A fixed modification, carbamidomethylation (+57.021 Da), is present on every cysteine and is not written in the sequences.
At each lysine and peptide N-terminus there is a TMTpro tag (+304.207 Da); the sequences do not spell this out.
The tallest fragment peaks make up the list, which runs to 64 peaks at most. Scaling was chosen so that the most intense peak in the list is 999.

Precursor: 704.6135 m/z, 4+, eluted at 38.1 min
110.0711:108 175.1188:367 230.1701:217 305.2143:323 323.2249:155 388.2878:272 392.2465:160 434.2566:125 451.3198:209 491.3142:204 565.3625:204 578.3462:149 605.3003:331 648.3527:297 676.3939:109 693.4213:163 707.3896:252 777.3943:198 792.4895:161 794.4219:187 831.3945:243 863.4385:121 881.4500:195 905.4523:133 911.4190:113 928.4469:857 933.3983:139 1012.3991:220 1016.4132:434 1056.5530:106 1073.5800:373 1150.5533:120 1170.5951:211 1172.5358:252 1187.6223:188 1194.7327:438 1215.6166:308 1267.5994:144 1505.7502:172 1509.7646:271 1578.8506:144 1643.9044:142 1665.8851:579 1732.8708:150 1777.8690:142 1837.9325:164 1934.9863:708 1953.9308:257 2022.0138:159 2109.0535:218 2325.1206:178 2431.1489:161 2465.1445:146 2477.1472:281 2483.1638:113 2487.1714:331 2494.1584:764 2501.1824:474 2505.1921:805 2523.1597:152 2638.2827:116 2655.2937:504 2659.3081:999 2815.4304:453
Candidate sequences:
1) SVSESSPGDSPVKPPEGSSGAAR and a sodium ion in place of a proton (+21.982 Da), position not fixed by the fragments	0.90
Protein's organism: Rattus norvegicus; Observed mass: 2814.425 Da
What each peak is: 928.45 y10, 1934.99 y17, 2815.43 precursor, 175.12 y1, 605.30 y7, 305.21 intact tag, 1172.54 b9, 707.39 b4, 831.39 y9, 2109.05 y19, 491.31 b2, 881.45 b6, 794.42 b5, 2325.12 y21, 1837.93 y16, 392.25 b1, 2022.01 y18, 578.35 b3, 1643.90 y14, 863.44 b6-H2O, 911.42 y10-NH3

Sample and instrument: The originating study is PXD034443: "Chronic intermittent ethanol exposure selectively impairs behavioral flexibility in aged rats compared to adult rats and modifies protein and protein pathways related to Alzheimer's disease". Sample: Rattus norvegicus. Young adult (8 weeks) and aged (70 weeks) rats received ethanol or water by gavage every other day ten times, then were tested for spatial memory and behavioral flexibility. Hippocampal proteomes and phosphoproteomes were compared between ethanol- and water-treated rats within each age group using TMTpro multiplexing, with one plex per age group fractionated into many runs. The sample: material: hippocampus; time: young adult (8 weeks old at start); tmt mix: ethanol gavage and water gavage rats; fraction: 17. Enzymatic digestion was performed using trypsin. Measured on Q Exactive HF.